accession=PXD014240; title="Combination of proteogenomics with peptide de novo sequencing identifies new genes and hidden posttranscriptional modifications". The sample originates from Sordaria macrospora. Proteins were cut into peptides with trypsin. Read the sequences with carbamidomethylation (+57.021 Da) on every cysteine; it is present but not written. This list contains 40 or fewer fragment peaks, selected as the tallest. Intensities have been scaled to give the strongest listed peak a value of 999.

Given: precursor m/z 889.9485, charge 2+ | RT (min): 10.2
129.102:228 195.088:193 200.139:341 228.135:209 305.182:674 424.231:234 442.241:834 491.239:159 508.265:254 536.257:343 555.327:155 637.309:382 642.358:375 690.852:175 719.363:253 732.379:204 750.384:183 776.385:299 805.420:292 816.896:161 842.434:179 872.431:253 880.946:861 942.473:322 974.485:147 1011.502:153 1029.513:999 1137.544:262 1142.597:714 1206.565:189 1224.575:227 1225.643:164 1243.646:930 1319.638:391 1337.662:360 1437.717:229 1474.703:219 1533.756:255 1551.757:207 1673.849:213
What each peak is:
129.102  y1-H2O+
195.088  int. GH
200.139  a2+
228.135  b2+
305.182  y3+
424.231  y4-H2O+
442.241  y4+
508.265  a5+
536.257  b5+
555.327  y5+
637.309  b6+
642.358  y6+
690.852  y12++
719.363  y13++
732.379  b7-H2O+
750.384  b7+
776.385  y14++
805.420  y7+
816.896  b15++
880.946  p-H2O++
942.473  y8+
974.485  b9+
1011.502  y9-H2O+
1029.513  y9+
1137.544  b10+
1142.597  y10+
1206.565  b11-H2O+
1224.575  b11+
1225.643  y11-H2O+
1243.646  y11+
1319.638  b12-H2O+
1337.662  b12+
1437.717  y13+
1474.703  b13+
1533.756  y14-H2O+
1551.757  y14+
Possible identities:
#1 NLNGHTISHYSIHGTK | 99%
Mods: none; Theoretical neutral mass: 1777.8860 Da; Share of listed intensity explained: 94%; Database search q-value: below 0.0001; From protein: Methionine aminopeptidase 2 (SMACR_05580, A0A8S8ZGL3); Residues: 287-302; Organism: Sordaria macrospora; Precursor neutral mass: 1777.882 Da; Order not fixed by the main ion series: N1-L2, G14-T15